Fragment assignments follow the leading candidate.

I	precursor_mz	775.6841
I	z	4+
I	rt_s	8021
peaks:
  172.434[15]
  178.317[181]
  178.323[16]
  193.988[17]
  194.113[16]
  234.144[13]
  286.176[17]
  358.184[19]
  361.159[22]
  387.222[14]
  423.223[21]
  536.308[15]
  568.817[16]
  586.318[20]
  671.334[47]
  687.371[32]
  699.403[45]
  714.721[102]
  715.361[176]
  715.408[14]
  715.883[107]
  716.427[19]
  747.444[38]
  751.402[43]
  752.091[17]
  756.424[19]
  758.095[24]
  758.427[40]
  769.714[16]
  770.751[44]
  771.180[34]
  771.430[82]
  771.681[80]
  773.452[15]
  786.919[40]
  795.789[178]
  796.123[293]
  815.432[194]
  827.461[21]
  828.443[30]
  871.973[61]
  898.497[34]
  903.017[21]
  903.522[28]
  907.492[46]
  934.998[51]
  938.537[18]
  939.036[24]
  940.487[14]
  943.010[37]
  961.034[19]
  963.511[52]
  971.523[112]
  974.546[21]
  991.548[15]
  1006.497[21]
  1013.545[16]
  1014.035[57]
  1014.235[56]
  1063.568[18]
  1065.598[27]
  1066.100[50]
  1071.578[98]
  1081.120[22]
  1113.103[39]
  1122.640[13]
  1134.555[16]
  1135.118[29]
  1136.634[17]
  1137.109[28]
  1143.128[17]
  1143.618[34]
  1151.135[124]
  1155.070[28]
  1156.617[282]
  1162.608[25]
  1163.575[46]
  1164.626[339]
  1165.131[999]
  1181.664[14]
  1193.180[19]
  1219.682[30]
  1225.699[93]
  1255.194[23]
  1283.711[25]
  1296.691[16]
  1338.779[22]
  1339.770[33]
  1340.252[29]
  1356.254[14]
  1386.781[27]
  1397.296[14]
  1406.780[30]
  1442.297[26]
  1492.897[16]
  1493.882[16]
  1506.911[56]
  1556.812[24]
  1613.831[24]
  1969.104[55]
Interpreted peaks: 234.14 is y2, 715.36 is y7, 358.18 is y7^2+, 828.44 is y8, 940.49 is z9, 1296.69 is z13, 1065.60 is z21^2+, 715.41 is b21^3+, 1136.63 is b22^2+, 758.10 is b22^3+, 1193.18 is b23^2+, 795.79 is b23^3+, 423.22 is c3, 536.31 is c4, 971.52 is c9, 1181.66 is c11, 1493.88 is c14, 747.44 is c14^2+, 903.02 is c17^2+, 938.54 is c18^2+, 1081.12 is c21^2+, 1356.25 is c26^2+, 1406.78 is c27^2+, 1442.30 is c28^2+, 771.18 is p-18^4+, 771.43 is p-17^4+, 286.18 is internal-LAT, 758.43 is b22^3+ M+1, 771.68 is p-17^4+ M+1, 796.12 is b23^3+ M+1, 903.52 is c17^2+ M+1, 939.04 is c18^2+ M+1, 1066.10 is z21^2+ M+1
Potential peptides:
#1 YEILGAHGILPLKADPVALATQLPPDTASK 0.90
PTMs: none | Calculated mass: 3098.7016 Da | Precursor mass error: +1.8 ppm | Cleavages seen: 13 of 29 | Precursor neutral mass: 3098.707 Da | Residues whose order the peaks leave open: Y1-I3, G5-I9, L10-P11, L12-A14, D15-V17, L19-T21, P24-D26, S29-K30

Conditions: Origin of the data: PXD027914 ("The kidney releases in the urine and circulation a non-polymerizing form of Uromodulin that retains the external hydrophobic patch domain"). Conditions of this sample: organism: Homo sapiens; method: Orbitrap Fusion Lumos, trypsin digest, EThcD. Proteolysis: trypsin. Fragmentation used: EThcD.